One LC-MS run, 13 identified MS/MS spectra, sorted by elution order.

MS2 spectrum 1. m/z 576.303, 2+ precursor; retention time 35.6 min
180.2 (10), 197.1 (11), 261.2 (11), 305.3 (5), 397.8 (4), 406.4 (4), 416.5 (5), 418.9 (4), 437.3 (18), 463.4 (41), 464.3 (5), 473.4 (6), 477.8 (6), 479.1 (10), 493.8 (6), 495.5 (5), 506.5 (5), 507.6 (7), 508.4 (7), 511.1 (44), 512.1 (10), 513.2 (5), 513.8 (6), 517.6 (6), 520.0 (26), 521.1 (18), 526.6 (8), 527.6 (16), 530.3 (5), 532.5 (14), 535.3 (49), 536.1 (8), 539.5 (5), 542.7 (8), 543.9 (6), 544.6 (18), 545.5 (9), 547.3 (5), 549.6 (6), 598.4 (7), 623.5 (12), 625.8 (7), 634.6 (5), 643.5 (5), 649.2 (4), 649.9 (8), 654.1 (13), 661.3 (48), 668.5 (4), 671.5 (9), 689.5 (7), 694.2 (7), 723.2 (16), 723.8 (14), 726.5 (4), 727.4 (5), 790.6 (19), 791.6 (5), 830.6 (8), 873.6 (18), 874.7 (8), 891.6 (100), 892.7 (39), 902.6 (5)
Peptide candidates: {"LM[Oxidation]TEVVGTGTK": "near certain"}
Molecular formula: C48H86N12O18S
Monoisotopic mass: 1150.5904 Da
Measured neutral mass: 1150.591 Da
Annotated peaks: 261.2 is b2; 305.3 is y3; 406.4 is y4; 463.4 is y5; 464.3 is y5 isotope; 473.4 is b4-H2O; 511.1 is y10-H2O^2+; 520.0 is y10^2+; 643.5 is y7-H2O; 661.3 is y7; 671.5 is b6-H2O; 689.5 is b6; 790.6 is y8; 791.6 is y8 isotope; 873.6 is y9-H2O; 874.7 is y9-H2O isotope; 891.6 is y9; 892.7 is y9 isotope

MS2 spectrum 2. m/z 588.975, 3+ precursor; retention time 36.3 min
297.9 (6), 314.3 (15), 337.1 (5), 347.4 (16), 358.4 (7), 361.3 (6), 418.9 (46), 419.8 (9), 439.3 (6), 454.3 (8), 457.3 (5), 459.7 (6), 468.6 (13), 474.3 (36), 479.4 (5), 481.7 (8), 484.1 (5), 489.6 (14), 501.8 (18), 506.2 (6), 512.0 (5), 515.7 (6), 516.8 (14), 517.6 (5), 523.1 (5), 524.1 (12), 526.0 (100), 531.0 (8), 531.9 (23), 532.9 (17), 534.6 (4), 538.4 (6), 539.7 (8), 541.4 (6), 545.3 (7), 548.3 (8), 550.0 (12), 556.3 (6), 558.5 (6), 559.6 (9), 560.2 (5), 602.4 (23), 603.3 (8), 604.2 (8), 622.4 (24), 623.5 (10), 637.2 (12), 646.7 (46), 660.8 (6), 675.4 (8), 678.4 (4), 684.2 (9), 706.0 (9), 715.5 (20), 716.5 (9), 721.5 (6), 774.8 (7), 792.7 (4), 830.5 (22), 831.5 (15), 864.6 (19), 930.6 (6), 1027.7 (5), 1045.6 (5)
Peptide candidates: {"SIARGHVDVDLQGQNR": "very likely"}
Molecular formula: C72H121N27O25
Monoisotopic mass: 1763.9027 Da
Measured neutral mass: 1763.903 Da
Annotated peaks: 361.3 is b7^2+; 418.9 is b8^2+; 468.6 is b9^2+; 474.3 is y4; 526.0 is b10^2+; 602.4 is y5; 603.3 is y5 isotope; 622.4 is b6; 623.5 is b6 isotope; 646.7 is b12^2+; 715.5 is y6; 716.5 is y6 isotope; 721.5 is b7; 830.5 is y7

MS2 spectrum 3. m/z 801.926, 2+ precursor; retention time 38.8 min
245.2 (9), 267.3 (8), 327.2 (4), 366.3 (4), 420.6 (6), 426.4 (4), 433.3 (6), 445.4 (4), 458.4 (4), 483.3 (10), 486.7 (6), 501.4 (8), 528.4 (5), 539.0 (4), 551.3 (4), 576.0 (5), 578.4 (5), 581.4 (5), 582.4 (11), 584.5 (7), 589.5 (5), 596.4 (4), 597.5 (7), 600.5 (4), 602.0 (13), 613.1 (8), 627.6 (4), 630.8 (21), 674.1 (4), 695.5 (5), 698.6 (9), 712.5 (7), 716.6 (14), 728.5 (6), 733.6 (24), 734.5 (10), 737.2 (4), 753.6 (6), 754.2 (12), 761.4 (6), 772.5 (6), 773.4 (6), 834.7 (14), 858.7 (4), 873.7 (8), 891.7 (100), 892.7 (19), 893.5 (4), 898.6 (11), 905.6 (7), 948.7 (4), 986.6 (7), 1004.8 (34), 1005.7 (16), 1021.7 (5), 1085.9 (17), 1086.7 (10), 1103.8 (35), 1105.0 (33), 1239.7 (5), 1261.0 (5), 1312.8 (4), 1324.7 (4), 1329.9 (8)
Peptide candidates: {"NGGDGVVLGTGSVSGAKK": "near certain"}
Molecular formula: C66H115N21O25
Monoisotopic mass: 1601.8373 Da
Measured neutral mass: 1601.837 Da
Annotated peaks: 483.3 is b6-NH3; 581.4 is b7-H2O; 582.4 is b7-NH3; 589.5 is y6; 602.0 is y13^2+; 630.8 is y14^2+; 695.5 is b8-NH3; 712.5 is b8; 716.6 is y8-NH3 or y16^2+; 733.6 is y8; 734.5 is y8 isotope; 834.7 is y9; 873.7 is y10-H2O; 891.7 is y10; 892.7 is y10 isotope; 1004.8 is y11; 1005.7 is y11 isotope; 1103.8 is y12; 1239.7 is b15-H2O

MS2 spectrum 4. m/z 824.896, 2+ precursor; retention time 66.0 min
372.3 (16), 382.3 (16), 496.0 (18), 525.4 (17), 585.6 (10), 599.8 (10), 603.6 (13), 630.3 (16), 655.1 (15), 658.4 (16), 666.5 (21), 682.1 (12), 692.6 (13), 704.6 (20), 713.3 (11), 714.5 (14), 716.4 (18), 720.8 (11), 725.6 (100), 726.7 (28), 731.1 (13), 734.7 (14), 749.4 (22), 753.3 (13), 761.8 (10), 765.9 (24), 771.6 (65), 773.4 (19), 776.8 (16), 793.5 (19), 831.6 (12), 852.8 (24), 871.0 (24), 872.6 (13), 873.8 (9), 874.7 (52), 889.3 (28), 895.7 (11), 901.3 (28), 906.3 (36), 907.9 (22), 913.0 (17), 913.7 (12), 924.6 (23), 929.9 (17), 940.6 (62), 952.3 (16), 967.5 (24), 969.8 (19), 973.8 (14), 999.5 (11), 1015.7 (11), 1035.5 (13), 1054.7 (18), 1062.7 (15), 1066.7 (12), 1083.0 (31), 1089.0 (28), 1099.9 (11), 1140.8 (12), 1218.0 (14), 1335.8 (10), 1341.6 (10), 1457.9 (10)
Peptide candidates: {"SQDTEDTM[Oxidation]PIQVLR": "very likely"}
Molecular formula: C67H113N19O27S
Monoisotopic mass: 1647.7774 Da
Measured neutral mass: 1647.777 Da
Annotated peaks: 658.4 is b6-H2O; 725.6 is y6; 726.7 is y6 isotope; 872.6 is y7; 924.6 is b8; 973.8 is y8

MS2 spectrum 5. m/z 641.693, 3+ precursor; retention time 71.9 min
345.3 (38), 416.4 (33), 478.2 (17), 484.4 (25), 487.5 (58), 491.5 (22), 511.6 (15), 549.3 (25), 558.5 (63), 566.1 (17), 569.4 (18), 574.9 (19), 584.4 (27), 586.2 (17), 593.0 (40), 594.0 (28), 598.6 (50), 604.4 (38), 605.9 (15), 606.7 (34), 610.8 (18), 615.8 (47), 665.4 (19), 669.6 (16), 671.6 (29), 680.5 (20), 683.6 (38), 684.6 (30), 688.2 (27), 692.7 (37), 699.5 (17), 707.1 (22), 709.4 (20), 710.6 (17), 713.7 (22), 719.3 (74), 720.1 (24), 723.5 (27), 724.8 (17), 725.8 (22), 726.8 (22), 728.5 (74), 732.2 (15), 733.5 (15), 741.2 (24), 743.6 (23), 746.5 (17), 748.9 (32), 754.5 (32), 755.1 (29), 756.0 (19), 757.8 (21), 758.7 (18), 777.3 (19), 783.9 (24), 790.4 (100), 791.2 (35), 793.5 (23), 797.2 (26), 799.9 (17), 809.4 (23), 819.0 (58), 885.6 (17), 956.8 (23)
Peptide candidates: {"AVVESAAEKAPAAGLAAAGIR": "near certain"}
Molecular formula: C83H143N25O27
Monoisotopic mass: 1922.0585 Da
Measured neutral mass: 1922.057 Da
Annotated peaks: 345.3 is y3; 416.4 is y4; 484.4 is y11^2+; 487.5 is y5; 558.5 is y6; 598.6 is b13^2+; 671.6 is y7; 683.6 is b15^2+; 719.3 is b16^2+ or y16^2+; 728.5 is y8; 754.5 is b17^2+; 790.4 is b18^2+; 885.6 is b9

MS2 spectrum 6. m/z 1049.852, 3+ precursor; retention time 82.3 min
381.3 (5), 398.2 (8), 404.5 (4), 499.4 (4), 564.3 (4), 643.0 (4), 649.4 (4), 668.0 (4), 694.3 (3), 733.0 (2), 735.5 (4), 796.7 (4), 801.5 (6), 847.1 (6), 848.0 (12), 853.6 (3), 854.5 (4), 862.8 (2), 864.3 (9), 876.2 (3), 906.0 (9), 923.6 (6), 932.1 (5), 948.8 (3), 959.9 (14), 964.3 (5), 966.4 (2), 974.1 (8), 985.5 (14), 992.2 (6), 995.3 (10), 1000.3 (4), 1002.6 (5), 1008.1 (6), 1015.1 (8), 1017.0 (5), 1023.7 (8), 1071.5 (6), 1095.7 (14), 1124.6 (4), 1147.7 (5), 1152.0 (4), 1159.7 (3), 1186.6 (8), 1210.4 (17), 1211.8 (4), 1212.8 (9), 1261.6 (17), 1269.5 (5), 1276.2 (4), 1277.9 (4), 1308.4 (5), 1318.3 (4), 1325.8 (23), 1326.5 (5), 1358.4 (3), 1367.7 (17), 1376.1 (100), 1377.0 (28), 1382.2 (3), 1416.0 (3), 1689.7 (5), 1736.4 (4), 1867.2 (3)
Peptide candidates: {"VIDAIYRSSETGEAVRLGAAETETETPPAN": "very likely"}
Molecular formula: C133H215N37O51
Monoisotopic mass: 3146.5368 Da
Measured neutral mass: 3146.534 Da
Annotated peaks: 398.2 is y4; 499.4 is y5; 796.7 is b15^2+; 864.3 is y17^2+; 959.9 is b18^2+; 995.3 is b19^2+; 1017.0 is y29^3+; 1071.5 is y10-NH3; 1210.4 is b23^2+; 1269.5 is y13-H2O; 1376.1 is b26^2+

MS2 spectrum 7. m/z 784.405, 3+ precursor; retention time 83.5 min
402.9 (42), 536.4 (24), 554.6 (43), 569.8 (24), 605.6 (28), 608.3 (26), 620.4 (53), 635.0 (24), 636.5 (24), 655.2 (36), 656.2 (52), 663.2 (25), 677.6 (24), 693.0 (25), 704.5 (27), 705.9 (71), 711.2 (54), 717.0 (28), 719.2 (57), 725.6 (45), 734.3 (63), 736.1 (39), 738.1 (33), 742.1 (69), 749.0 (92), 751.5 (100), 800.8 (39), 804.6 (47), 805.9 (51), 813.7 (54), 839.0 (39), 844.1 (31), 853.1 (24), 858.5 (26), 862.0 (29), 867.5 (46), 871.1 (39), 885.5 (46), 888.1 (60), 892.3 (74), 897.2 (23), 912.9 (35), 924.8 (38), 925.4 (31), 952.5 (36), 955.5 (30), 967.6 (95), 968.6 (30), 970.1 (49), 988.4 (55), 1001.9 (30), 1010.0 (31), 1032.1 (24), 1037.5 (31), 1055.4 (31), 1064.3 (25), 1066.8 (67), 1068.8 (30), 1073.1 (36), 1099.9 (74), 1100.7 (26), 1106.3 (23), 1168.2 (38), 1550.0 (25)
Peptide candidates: {"TAAAVRDLDSVWVYSPTKESR": "very likely"}
Molecular formula: C103H163N29O34
Monoisotopic mass: 2350.1917 Da
Measured neutral mass: 2350.193 Da
Annotated peaks: 402.9 is y7^2+; 620.4 is y5; 693.0 is b13^2+; 804.6 is y7; 967.6 is y8; 968.6 is y8 isotope; 1066.8 is y9

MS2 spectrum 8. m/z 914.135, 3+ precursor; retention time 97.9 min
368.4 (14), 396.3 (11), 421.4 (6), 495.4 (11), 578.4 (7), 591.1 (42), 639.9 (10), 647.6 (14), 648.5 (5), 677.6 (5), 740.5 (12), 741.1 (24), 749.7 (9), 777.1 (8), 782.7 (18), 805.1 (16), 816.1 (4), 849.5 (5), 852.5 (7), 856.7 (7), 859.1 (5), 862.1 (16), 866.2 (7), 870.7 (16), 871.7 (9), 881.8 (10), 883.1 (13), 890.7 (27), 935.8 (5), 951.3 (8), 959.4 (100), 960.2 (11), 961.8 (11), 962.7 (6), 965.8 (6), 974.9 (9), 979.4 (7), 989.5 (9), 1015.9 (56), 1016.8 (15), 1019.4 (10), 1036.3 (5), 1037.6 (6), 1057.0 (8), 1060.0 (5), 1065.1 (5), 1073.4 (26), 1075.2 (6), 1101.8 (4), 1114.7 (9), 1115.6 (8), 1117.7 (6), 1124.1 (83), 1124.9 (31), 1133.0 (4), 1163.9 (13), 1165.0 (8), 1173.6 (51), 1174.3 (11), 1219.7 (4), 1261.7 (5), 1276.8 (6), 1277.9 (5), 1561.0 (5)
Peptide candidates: {"[Gln->pyro-Glu]-QAGGVVTDIHGNEWLPGRPGLVASNGR": "very likely"}
Molecular formula: C119H186N38O37
Monoisotopic mass: 2739.3841 Da
Measured neutral mass: 2739.383 Da
Annotated peaks: 368.4 is a5; 396.3 is b5; 495.4 is b6; 578.4 is b7-H2O; 591.1 is y12^2+; 639.9 is y18^3+; 647.6 is y13^2+; 677.6 is y19^3+; 740.5 is y14^2+; 749.7 is y21^3+; 782.7 is y22^3+; 805.1 is y15^2+; 862.1 is y16^2+; 870.7 is y9; 871.7 is y9 isotope; 881.8 is y17-H2O^2+; 890.7 is y17^2+; 959.4 is y18^2+; 961.8 is b10; 962.7 is b10 isotope; 1015.9 is y19^2+; 1073.4 is y20^2+; 1114.7 is b12-H2O or y21-H2O^2+; 1124.1 is y21^2+; 1173.6 is y22^2+; 1261.7 is b13; 1561.0 is b15

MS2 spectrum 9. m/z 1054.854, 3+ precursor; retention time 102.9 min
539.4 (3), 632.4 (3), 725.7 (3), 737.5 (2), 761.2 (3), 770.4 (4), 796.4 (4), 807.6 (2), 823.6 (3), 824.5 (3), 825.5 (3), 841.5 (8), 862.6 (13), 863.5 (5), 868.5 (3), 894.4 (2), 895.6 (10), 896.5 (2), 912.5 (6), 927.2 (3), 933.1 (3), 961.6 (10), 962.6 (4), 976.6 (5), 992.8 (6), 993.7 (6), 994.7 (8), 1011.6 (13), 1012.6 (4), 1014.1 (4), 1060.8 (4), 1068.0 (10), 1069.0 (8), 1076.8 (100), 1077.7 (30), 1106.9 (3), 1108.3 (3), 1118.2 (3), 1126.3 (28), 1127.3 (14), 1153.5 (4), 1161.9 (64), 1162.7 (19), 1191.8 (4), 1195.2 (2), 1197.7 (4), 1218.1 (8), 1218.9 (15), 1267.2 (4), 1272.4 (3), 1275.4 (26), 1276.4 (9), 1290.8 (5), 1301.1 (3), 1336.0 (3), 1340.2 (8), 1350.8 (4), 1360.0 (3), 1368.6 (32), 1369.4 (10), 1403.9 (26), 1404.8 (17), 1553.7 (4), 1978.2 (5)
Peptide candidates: {"VSGIAGENLAVPAMELGGNNAHVVTEGADVDR": "near certain"}
Molecular formula: C132H216N40O48S
Monoisotopic mass: 3161.5411 Da
Measured neutral mass: 3161.540 Da
Annotated peaks: 632.4 is y6; 823.6 is b9-H2O; 841.5 is b9; 862.6 is y17^2+ or y8; 895.6 is b10-NH3; 896.5 is b10-NH3 isotope; 912.5 is b10; 927.2 is y18^2+; 961.6 is y9; 962.6 is y9 isotope; 994.7 is b11-NH3; 1011.6 is b11; 1012.6 is b11 isotope; 1068.0 is y21-H2O^2+ or y21-NH3^2+; 1076.8 is y21^2+; 1126.3 is y22^2+; 1161.9 is y23^2+; 1197.7 is y11; 1218.1 is y24^2+; 1275.4 is y25^2+; 1368.6 is y27^2+; 1403.9 is y28^2+; 1553.7 is y15

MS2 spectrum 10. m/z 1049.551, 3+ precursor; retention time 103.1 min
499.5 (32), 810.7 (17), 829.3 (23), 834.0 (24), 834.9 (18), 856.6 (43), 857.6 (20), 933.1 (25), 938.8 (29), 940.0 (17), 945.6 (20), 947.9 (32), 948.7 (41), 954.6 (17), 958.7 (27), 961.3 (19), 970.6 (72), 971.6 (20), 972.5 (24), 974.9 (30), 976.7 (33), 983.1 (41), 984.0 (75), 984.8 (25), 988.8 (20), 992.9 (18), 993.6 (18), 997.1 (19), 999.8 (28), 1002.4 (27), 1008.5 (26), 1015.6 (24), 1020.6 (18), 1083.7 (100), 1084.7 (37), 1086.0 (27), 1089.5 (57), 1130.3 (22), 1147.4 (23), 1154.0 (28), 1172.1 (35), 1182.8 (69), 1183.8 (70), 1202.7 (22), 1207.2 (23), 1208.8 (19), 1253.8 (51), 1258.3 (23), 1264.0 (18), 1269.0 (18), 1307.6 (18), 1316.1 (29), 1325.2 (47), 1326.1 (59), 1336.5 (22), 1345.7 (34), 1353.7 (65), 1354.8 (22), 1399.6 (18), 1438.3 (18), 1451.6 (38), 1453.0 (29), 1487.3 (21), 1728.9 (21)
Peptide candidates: {"AKALDSHVVNGDSTVATNLAVLNDELGPVAR": "very likely"}
Molecular formula: C134H224N40O47
Monoisotopic mass: 3145.6368 Da
Measured neutral mass: 3145.631 Da
Annotated peaks: 499.5 is y5 or b5; 834.0 is b17^2+; 856.6 is y8; 857.6 is y8 isotope; 938.8 is b19-H2O^2+; 947.9 is b19^2+; 970.6 is y9; 971.6 is y9 isotope; 983.1 is b20^2+; 1083.7 is y10; 1084.7 is y10 isotope; 1089.5 is b22^2+; 1182.8 is y11; 1253.8 is y12; 1451.6 is b29^2+

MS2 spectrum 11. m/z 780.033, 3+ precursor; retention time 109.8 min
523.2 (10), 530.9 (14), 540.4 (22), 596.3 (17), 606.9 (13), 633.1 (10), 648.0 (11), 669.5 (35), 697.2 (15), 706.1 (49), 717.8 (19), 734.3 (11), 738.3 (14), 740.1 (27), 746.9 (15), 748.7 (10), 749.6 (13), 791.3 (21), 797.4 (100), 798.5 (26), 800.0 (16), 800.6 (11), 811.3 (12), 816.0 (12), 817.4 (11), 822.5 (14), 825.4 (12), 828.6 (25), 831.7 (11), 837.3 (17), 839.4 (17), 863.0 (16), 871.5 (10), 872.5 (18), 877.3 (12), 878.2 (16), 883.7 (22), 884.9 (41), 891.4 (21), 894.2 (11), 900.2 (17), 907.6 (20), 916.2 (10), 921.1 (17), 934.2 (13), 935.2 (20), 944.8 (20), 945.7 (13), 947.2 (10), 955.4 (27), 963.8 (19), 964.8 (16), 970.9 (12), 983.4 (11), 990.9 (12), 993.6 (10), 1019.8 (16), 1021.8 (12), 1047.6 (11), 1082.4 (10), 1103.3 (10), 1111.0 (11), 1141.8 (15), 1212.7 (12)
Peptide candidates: {"LLGEAQGDVEEAESLGAEFM[Oxidation]AR": "very likely"}
Molecular formula: C98H156N26O38S
Monoisotopic mass: 2337.0795 Da
Measured neutral mass: 2337.077 Da
Annotated peaks: 540.4 is y4; 606.9 is b12^2+; 669.5 is y5 or b7; 706.1 is b14-H2O^2+; 797.4 is y7; 798.5 is y7 isotope; 800.0 is b16^2+; 883.7 is b9; 900.2 is b18^2+; 963.8 is y18^2+; 1141.8 is b11; 1212.7 is b12

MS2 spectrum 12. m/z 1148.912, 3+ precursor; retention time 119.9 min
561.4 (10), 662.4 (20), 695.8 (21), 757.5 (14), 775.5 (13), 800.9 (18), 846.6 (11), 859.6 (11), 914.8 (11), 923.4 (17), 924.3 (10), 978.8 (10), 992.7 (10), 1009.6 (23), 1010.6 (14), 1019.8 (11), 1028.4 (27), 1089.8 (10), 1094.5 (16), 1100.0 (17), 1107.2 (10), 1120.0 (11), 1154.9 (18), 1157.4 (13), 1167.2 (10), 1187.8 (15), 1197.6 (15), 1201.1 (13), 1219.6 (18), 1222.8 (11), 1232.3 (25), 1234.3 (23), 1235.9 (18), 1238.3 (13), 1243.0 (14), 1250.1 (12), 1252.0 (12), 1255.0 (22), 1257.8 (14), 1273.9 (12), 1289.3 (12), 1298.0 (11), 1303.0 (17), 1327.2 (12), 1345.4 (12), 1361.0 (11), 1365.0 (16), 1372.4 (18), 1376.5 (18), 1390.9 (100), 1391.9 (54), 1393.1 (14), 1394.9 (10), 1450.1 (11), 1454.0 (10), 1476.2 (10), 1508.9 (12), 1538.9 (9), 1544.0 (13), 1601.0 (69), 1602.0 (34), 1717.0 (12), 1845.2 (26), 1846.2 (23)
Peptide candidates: {"SLAEM[Oxidation]GLIEKVGEEDVGAPIPANVYALTAEGER": "very likely"}
Molecular formula: C149H242N38O53S
Monoisotopic mass: 3443.7130 Da
Measured neutral mass: 3443.714 Da
Annotated peaks: 561.4 is y5; 662.4 is y6; 757.5 is y7-H2O; 775.5 is y7; 846.6 is y8; 914.8 is y18^2+; 923.4 is b18^2+; 1009.6 is y9; 1010.6 is y9 isotope; 1187.8 is b11; 1222.8 is y11; 1234.3 is y24-H2O^2+; 1390.9 is y13; 1391.9 is y13 isotope; 1601.0 is y15; 1602.0 is y15 isotope; 1717.0 is b16

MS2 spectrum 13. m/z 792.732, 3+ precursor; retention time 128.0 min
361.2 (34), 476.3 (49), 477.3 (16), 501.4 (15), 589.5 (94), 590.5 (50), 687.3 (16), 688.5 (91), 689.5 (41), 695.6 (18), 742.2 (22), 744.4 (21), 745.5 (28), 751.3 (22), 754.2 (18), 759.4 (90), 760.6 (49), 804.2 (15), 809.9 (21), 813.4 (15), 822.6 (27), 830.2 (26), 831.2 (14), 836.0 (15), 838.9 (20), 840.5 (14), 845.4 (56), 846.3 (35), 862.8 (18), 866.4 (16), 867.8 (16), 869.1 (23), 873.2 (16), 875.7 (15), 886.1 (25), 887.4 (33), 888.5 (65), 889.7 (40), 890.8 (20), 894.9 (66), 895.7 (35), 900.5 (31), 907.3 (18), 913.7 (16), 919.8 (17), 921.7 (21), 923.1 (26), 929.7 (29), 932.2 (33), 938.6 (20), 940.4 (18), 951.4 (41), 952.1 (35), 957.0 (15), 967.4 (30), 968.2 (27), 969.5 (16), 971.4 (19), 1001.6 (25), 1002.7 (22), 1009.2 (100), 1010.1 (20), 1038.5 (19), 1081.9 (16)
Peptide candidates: {"AIKGMPVADAEEYLEAVIDGER": "near certain"}
Molecular formula: C103H166N26O36S
Monoisotopic mass: 2375.1679 Da
Measured neutral mass: 2375.174 Da
Annotated peaks: 361.2 is y3; 476.3 is y4; 477.3 is y4 isotope; 501.4 is b5; 589.5 is y5; 688.5 is y6; 689.5 is y6 isotope; 759.4 is y7; 836.0 is b16-H2O^2+; 840.5 is y15^2+; 845.4 is b16^2+; 888.5 is y8; 894.9 is b17^2+; 938.6 is y17^2+; 951.4 is b18^2+; 1001.6 is y9

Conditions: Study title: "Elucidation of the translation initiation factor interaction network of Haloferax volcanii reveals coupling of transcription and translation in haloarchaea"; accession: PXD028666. The sample analysed here came from Haloferax volcanii. The sample: material: cytoplasmic extract, nickel affinity eluate; extract: His6-tag co-affinity isolation, tryptic digest. Digested with trypsin. Instrument: LTQ Orbitrap Velos (fragmentation by CID). Low-resolution MS/MS; allow 0.5 m/z on fragment masses.